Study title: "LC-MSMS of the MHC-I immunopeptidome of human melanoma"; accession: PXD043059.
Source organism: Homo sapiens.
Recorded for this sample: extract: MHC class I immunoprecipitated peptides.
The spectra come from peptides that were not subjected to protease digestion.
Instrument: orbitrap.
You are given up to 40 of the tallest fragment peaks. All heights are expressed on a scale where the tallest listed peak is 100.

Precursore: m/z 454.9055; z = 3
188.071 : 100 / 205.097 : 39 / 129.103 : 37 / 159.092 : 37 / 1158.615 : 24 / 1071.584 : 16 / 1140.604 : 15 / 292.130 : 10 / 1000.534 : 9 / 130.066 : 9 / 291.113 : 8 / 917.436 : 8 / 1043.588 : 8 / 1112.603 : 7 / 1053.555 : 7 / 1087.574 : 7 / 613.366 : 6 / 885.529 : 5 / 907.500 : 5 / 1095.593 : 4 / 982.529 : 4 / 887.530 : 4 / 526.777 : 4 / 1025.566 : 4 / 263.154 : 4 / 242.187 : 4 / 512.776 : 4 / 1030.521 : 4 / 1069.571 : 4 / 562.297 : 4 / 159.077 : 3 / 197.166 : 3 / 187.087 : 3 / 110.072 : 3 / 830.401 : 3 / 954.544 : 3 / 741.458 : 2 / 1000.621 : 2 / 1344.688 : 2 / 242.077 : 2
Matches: {"KLKQDKGSDASW": "very high"}
Mods: none
Precursor mass error: +0.5 ppm
From protein: H/ACA ribonucleoprotein complex non-core subunit NAF1 (NAF1, Q96HR8)
Protein positions: 290-301
Protein's organism: Homo sapiens
Neutral mass: 1361.695 Da
Order not shown by the fragments: K1-L2, K3-D5, G7-S8
Peak identities:
| m/z | ion |
|---|---|
| 205.097 | y1 |
| 292.130 | y2 |
| 242.187 | b2 |
| 613.366 | b5 |
| 741.458 | b6 |
| 885.529 | b8 |
| 1000.534 | b9 |
| 1071.584 | b10 |
| 1158.615 | b11 |
| 187.087 | y1-H2O |
| 982.529 | b9-H2O |
| 1053.555 | b10-H2O |
| 1140.604 | b11-H2O |
| 1043.588 | a10 |
| 159.077 | int AS |
| 159.092 | immonium W |